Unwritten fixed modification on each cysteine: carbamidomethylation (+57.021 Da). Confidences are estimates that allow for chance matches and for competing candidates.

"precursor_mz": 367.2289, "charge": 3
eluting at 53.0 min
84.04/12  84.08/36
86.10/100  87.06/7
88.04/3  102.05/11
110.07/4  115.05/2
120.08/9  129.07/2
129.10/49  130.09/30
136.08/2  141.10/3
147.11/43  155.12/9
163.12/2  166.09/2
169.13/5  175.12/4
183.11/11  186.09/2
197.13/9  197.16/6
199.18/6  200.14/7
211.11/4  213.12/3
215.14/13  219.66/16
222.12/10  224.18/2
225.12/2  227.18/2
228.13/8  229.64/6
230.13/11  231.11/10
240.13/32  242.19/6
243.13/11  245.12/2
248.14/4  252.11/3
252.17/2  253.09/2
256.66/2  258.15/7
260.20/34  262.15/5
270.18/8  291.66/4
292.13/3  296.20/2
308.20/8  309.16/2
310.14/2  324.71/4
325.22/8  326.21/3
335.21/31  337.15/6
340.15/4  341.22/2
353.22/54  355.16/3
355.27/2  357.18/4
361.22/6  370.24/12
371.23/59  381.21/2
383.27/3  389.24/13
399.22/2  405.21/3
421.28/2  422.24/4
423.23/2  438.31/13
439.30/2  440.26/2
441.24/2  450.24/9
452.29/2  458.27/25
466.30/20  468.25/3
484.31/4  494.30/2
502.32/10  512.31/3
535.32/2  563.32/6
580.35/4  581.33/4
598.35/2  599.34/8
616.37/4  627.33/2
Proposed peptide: EKLINIELK, probability 99%
Mods: none | Chemical formula: C50H90N12O15 | Monoisotopic mass: 1098.6649 Da | Precursor mass error: +0.0 ppm | Intensity explained: 63% | Protein's organism: Toxoplasma gondii | Neutral mass: 1098.665 Da | Order taken from the database: E1-K2
Fragment ions:
y1	147.11
y2	260.20
y3	389.24
y4	502.32
y5	616.37
b2	258.15
b3	371.23
b4	484.31
b5	598.35
y1-H2O	129.10
y1-NH3	130.09
y2-H2O	242.19
y5-NH3	599.34
b2-H2O	240.13
b3-H2O	353.22
b4-H2O	466.30
b5-H2O	580.35
b5-NH3	581.33
a1	102.05
int. LI-CO	199.18
int. IN-CO	200.14
int. IE-CO	215.14
int. IE-H2O	225.12
int. LI	227.18
int. IN	228.13
int. IE	243.13
int. LIN	341.22
int. KLI	355.27
int. NIE	357.18
E-H2O immonium	84.04
K-NH3 immonium	84.08
L/I immonium	86.10
N immonium	87.06

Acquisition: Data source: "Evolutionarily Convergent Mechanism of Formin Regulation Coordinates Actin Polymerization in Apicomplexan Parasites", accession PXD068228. The sample originates from Toxoplasma gondii ME49. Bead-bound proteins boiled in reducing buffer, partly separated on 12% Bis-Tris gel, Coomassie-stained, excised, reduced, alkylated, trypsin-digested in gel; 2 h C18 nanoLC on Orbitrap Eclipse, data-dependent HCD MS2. The sample: strain: ME49; extract: in-gel tryptic digest. Peptides were generated by digestion with trypsin. What were the spectra measured on? Orbitrap Eclipse.